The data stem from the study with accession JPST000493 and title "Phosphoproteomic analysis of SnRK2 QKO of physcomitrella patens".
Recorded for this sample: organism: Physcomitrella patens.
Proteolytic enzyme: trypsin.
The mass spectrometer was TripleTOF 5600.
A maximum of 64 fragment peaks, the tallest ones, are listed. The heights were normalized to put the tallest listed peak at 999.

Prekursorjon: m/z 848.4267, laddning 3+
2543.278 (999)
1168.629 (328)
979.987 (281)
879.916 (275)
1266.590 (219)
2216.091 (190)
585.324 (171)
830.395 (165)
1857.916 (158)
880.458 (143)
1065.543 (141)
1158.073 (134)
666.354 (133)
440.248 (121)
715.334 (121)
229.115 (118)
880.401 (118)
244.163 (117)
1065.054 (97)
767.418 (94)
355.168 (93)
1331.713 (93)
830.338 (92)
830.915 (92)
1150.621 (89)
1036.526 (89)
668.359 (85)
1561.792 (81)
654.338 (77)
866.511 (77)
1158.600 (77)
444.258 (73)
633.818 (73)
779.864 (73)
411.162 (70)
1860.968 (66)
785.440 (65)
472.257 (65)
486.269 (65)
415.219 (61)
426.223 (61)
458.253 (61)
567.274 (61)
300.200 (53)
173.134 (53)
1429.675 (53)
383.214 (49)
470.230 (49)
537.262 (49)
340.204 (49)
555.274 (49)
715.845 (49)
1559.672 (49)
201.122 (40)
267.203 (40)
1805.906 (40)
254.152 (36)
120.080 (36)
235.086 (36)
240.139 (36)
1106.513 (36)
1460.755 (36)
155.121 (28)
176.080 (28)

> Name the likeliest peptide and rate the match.
1) LDVSGLTVVTEYPTETATRVS[Phospho]PK, probability 95%

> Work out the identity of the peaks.
2543.278 p; 1168.629 y11-H3PO4; 979.987 y17^2; 879.916 y15^2; 1266.590 y11; 2216.091 y20; 585.324 b6; 830.395 y14^2; 1857.916 y16; 880.458 y16-H3PO4^2; 1158.073 y21^2; 666.354 y12-H3PO4^2; 715.334 y12^2; 229.115 b2; 244.163 y2; 767.418 b8-H2O; 1331.713 y12-H3PO4; 830.915 y15-H3PO4^2; 1036.526 y18^2; 668.359 b7-H2O; 1561.792 y14-H3PO4; 866.511 b9-H2O; 633.818 y11^2; 779.864 y13^2; 411.162 y3; 1860.968 y17-H3PO4; 785.440 b8; 415.219 b4; 1429.675 y12; 470.230 y8^2; 201.122 a2; 1460.755 y13-H3PO4

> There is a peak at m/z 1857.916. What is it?
mz=1857.916; ion=y16; description=the last 16 residues (VVTEYPTETATRVSPK), charge 1+